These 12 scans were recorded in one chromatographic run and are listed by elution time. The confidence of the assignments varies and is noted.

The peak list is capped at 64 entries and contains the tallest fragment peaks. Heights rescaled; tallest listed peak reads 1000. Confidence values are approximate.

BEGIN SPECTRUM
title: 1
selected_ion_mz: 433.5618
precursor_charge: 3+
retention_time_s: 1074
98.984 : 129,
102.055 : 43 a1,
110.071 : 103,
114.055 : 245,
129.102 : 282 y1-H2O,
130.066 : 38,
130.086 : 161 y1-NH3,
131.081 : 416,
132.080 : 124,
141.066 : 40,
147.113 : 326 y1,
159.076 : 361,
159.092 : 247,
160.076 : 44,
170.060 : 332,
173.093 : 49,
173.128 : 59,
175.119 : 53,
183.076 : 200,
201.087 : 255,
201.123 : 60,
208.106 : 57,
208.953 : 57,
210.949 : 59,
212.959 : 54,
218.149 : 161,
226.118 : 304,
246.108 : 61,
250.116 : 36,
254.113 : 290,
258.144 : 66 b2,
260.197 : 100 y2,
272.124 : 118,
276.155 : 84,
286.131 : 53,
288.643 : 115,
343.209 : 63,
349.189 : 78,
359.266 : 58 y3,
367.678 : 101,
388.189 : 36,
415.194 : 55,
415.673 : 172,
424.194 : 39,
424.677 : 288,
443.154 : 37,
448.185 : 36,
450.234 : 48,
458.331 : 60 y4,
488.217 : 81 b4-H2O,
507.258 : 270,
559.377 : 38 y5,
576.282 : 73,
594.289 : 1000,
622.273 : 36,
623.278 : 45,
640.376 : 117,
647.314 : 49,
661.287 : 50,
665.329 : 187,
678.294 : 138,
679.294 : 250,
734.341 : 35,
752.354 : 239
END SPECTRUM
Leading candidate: EKM(ox)TM(ox)STVVLK
Confidence: probable, 90%
Chemical formula: C54H99N13O19S2
Matched intensity: 14%

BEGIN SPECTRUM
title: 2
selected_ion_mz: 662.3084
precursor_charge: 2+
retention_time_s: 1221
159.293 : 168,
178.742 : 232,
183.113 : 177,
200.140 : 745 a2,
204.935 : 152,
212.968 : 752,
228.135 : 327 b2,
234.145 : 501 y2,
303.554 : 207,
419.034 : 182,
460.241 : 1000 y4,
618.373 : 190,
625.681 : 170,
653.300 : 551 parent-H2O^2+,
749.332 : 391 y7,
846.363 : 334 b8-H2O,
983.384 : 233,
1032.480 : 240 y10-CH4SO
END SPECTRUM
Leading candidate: QVLSM(ox)SSDPESK
Confidence: probable, 90%
Chemical formula: C53H90N14O23S
Matched intensity: 62%

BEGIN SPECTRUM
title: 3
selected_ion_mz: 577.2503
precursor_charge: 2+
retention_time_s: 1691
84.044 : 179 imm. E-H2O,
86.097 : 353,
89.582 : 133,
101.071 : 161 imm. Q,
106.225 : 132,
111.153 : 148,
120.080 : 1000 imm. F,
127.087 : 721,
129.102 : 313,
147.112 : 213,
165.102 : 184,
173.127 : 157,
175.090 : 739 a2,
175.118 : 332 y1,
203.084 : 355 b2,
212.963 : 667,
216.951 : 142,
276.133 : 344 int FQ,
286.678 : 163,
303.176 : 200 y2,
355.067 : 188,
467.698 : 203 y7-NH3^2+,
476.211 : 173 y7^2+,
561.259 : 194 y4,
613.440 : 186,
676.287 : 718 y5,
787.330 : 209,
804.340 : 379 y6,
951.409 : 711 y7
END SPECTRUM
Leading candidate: AMFQDEEQR
Confidence: confident, 99%
Chemical formula: C47H72N14O18S
Matched intensity: 59%

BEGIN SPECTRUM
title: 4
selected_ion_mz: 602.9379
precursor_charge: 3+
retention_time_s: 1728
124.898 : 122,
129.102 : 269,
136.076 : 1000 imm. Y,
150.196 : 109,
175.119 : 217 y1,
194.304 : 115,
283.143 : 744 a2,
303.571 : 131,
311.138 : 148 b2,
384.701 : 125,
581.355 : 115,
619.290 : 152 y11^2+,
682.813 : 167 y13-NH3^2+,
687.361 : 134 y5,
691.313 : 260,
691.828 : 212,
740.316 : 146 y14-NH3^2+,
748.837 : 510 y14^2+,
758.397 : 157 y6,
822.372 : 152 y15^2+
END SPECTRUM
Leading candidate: YFDGSGGNNHAVEHFR
Confidence: probable, 90%
Chemical formula: C79H107N25O25
Matched intensity: 71%

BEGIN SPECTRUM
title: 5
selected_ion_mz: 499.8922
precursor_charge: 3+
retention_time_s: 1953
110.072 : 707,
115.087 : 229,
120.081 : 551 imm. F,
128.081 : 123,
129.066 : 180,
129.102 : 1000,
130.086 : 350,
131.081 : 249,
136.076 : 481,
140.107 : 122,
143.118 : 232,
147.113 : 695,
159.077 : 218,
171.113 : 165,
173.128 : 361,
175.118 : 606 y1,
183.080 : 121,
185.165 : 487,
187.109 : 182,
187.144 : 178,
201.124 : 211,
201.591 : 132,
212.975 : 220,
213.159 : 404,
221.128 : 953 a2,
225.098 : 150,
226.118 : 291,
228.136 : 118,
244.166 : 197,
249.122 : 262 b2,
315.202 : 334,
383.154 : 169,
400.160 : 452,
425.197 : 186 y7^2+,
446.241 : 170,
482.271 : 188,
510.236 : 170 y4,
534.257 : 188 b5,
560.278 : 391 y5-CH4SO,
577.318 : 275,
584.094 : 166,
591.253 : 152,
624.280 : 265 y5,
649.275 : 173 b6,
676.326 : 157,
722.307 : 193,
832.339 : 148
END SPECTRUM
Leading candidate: TFEGVDPQNTSM(ox)R
Confidence: confident, 99%
Chemical formula: C61H96N18O24S
Matched intensity: 27%

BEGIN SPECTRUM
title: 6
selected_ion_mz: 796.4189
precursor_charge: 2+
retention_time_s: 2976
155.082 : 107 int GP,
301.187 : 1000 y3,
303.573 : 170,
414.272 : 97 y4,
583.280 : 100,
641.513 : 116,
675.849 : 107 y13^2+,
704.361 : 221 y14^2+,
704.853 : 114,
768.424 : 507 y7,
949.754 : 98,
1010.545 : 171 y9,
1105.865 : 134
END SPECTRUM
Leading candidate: ALGPGGELEPEQLPGK
Confidence: probable, 90%
Chemical formula: C70H114N18O24
Matched intensity: 75%

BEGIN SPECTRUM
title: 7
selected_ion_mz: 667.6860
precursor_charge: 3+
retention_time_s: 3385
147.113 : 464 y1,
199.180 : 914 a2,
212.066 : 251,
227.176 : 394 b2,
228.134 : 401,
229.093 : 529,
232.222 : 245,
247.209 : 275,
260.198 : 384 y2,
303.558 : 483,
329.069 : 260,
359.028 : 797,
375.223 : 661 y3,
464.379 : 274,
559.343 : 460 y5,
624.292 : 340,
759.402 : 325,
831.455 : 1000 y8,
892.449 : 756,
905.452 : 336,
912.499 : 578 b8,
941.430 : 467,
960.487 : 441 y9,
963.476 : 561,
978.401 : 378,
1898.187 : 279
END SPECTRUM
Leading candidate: ILEKVEEAEEGSQALDLK
Confidence: probable, 90%
Chemical formula: C86H145N21O33
Matched intensity: 43%

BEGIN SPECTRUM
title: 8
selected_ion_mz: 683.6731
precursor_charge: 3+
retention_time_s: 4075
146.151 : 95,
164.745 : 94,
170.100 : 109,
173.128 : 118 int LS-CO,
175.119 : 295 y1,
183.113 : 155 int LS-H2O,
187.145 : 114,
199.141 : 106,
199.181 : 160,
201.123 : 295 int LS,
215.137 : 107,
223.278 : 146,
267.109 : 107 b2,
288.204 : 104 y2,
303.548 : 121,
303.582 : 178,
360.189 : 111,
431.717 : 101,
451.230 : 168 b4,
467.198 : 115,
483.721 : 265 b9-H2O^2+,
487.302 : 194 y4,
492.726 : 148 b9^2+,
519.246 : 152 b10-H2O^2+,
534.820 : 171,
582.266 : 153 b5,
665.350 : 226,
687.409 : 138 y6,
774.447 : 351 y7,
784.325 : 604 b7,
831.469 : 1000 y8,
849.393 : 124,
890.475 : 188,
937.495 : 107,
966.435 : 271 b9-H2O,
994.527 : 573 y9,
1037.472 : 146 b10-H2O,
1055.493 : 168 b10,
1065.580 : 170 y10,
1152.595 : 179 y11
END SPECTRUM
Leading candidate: HEALMSDLSAYGSSIQALR
Confidence: confident, 99%
Chemical formula: C87H141N25O30S
Matched intensity: 71%

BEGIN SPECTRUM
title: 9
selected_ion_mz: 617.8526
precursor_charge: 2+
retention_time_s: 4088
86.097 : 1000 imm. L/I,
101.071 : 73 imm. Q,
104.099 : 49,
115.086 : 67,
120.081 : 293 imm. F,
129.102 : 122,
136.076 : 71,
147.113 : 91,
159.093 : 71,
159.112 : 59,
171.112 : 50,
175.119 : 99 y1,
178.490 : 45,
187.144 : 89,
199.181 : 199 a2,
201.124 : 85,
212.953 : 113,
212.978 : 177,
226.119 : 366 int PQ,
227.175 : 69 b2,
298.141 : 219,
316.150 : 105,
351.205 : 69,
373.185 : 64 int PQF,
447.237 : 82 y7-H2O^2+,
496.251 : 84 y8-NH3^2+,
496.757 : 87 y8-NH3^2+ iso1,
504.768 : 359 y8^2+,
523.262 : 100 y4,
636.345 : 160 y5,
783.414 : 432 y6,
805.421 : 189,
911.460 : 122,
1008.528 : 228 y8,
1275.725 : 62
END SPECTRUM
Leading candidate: ILPQFIFNSR
Confidence: confident, 99%
Chemical formula: C59H91N15O14
Matched intensity: 67%

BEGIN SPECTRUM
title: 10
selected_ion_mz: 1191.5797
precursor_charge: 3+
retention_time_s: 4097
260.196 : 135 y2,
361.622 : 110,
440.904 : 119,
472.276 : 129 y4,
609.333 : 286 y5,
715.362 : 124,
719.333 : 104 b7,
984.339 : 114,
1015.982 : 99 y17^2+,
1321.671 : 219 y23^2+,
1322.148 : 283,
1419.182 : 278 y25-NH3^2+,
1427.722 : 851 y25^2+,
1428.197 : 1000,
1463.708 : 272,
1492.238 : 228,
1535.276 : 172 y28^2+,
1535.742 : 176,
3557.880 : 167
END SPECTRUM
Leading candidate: LFQDSGAPDGTLNIIHGQHEAVNFIC(pam)DHPDIK
Confidence: possible, 60%

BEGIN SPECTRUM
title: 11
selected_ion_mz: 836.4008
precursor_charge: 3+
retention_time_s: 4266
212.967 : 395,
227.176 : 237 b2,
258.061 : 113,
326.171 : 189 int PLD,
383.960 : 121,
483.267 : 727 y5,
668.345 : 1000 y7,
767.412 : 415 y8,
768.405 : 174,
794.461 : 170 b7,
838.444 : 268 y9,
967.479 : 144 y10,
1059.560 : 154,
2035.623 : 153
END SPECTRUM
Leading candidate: LLEPLDLGGGDEDESEAVGQPGGPR
Confidence: probable, 90%
Chemical formula: C105H167N29O42
Matched intensity: 74%

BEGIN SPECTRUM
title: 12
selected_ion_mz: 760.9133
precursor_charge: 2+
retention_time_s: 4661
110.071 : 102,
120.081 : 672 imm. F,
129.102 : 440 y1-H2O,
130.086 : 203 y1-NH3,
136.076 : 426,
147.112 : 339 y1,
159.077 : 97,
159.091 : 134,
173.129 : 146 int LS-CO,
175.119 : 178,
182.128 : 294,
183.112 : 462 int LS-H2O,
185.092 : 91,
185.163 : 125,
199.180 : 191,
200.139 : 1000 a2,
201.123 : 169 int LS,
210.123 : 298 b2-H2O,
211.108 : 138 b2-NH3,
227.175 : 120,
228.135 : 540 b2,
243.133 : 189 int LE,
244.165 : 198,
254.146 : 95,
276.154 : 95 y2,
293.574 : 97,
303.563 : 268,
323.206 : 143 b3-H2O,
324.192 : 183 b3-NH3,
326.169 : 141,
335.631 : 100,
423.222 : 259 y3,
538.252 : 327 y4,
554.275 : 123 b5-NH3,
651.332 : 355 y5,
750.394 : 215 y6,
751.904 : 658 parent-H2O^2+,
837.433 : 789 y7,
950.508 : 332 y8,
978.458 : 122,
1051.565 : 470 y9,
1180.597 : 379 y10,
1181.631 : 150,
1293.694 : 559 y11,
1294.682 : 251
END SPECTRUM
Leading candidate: QVLETLSVLDFEK
Confidence: confident, 99%
Chemical formula: C69H113N15O23
Matched intensity: 75%

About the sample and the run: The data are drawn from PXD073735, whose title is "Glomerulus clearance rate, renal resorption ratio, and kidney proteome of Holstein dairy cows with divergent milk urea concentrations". The biological source of the sample is Bos taurus. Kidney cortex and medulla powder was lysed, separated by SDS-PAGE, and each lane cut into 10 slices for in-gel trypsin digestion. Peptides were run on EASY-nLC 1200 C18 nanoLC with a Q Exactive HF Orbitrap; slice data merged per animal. Recorded for this sample: strain: German Holstein; material: kidney cortex and medulla; medium: total mixed ration, 15% crude protein. Protein cleavage by trypsin. Which instrument? Q Exactive HF.